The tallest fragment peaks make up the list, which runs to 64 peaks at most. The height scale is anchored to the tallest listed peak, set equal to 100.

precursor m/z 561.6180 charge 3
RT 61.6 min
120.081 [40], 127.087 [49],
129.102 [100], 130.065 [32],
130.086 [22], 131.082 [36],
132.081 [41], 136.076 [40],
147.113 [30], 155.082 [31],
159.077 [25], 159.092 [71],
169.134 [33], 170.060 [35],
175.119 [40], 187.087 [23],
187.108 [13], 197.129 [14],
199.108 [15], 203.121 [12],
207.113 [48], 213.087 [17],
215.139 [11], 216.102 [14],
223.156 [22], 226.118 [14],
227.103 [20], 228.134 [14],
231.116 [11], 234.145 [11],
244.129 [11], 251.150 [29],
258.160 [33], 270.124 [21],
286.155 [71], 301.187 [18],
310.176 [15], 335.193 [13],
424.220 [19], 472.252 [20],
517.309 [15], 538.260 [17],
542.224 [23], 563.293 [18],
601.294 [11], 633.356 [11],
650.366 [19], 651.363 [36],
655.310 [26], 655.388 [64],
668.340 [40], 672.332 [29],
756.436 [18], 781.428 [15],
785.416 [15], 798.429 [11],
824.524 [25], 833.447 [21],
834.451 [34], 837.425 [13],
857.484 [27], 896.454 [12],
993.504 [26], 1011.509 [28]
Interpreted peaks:
- 147.113: y1
- 234.145: y2
- 335.193: y3
- 472.252: y4
- 601.294: y5
- 785.416: y7
- 672.332: b5
- 1011.509: b8
- 129.102: y1-18
- 130.086: y1-17
- 896.454: y8-18
- 542.224: b4-17
- 655.310: b5-17
- 993.504: b8-18
- 159.092: W immonium
Top candidate: WEDKLPELAEHTSK
Certainty: almost certain
PTMs: none; Monoisotopic mass: 1681.8312 Da; Mass error: +0.6 ppm; Explained intensity: 26%; Cleavages seen: 8 of 13; Precursor neutral mass: 1681.832 Da; Order not fixed by the main ion series: W1-L5, P6-E7

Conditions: Origin (species): Staphylococcus aureus. Sample conditions: strain: SA191REV (sequence type 239); material: cells; medium: LB. Enzyme: trypsin. Instrument of acquisition: Q Exactive HF.